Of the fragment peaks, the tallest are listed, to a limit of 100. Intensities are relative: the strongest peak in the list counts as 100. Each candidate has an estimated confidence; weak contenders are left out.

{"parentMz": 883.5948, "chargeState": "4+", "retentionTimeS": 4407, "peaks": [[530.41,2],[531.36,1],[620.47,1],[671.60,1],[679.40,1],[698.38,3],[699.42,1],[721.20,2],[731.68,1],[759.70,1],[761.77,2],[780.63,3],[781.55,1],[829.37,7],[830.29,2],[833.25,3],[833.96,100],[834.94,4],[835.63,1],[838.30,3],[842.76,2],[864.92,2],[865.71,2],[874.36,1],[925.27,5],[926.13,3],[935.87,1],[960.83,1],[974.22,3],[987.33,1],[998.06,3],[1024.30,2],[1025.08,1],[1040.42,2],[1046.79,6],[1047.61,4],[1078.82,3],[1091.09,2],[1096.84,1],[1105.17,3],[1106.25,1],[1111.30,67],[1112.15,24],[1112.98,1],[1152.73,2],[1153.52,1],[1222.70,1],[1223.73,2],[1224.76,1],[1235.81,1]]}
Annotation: nothing assigned
Match: SNPDQADVDHDFVGDAC(pam)DSDQDQDGDGHQDSR
Est. probability: 35%
Next best: anything else, 65%
Precursor neutral mass: 3530.350 Da

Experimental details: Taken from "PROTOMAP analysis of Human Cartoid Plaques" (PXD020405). The origin of the sample is Homo sapiens. Proteins were cut into peptides with trypsin. The peptide ions were fragmented by CID. The fragment scans are low resolution (about ±0.5 m/z).